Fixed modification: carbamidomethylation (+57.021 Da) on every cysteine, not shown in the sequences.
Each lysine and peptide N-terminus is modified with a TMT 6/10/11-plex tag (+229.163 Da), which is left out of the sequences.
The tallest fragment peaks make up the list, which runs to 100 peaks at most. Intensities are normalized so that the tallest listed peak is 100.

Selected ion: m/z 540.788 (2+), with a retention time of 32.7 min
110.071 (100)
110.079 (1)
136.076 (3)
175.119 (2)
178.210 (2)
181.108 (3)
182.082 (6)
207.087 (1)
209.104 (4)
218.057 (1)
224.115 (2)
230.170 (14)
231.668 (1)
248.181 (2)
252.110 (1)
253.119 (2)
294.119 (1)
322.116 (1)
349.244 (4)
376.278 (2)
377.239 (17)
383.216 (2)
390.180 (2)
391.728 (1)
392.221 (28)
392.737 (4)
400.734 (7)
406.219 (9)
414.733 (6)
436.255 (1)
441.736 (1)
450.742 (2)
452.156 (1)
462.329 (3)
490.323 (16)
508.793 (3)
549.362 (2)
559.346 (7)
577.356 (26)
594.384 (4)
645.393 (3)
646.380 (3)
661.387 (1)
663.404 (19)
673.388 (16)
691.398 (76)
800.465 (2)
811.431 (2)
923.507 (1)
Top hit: FISNHAY (very strong, 98%)
Calculated monoisotopic mass: 1079.5603 Da | Matched intensity: 81% | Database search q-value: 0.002 | Measured neutral mass: 1079.561 Da
Fragment ions: 110.071 -> imm. H, 136.076 -> imm. Y, 181.108 -> internal-HA-CO, 182.082 -> y1, 209.104 -> internal-HA, 224.115 -> internal-NH-CO, 230.170 -> cleaved tag, 252.110 -> internal-NH, 253.119 -> y2, 349.244 -> a1, 377.239 -> b1, 390.180 -> y3, 406.219 -> b5-NH3++, 414.733 -> b5++, 441.736 -> b6-NH3++, 462.329 -> a2, 490.323 -> b2, 549.362 -> a3, 559.346 -> b3-H2O, 577.356 -> b3, 663.404 -> a4, 673.388 -> b4-H2O, 691.398 -> b4, 811.431 -> b5-NH3

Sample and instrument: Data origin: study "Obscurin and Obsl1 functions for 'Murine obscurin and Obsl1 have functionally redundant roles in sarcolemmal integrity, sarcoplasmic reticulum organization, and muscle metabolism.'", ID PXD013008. The sample under study is from Mus musculus. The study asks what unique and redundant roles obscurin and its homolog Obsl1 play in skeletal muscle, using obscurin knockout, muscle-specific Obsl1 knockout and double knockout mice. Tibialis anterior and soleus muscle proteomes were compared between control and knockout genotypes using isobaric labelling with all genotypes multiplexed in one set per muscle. The sample: run type: fraction series; material: soleus muscle. The protease here was trypsin. The peptide ions were fragmented by HCD; the mass spectrometer was LTQ Orbitrap Elite.